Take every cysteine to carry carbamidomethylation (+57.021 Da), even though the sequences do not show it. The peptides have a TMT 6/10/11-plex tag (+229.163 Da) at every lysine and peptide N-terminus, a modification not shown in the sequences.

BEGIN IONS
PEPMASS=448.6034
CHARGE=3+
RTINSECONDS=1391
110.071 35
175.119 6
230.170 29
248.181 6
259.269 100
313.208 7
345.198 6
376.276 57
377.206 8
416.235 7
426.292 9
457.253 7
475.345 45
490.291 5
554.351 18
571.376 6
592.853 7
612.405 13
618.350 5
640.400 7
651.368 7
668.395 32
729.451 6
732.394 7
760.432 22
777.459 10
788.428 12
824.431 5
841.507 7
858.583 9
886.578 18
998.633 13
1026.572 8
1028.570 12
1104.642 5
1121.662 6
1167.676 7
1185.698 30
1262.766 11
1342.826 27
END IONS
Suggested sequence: M(+15.99)LQNHVK
Match confidence: 0.90
Mods: oxidation on M1
Formula: C53[13C]8H104N14[15N]2O15S
Calculated monoisotopic mass: 1342.7797 Da
Share of listed intensity explained: 41%
Taxon: Bacillus subtilis
Ions assigned:
mz,ion
110.071,immonium H
230.170,intact tag
376.276,y1
377.206,b1
426.292,b2-CH4SO
475.345,y2
490.291,b2
554.351,b3-CH4SO
612.405,y3
618.350,b3
668.395,b4-CH4SO
732.394,b4

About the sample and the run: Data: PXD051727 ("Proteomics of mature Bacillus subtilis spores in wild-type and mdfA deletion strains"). Organism(s): Bacillus subtilis PY79. Conditions of this sample: strain: PY79; material: mature spores; extract: high pH reversed-phase peptide fraction; fraction: 5. Digestion of the proteins employed trypsin. Recorded on Orbitrap Fusion.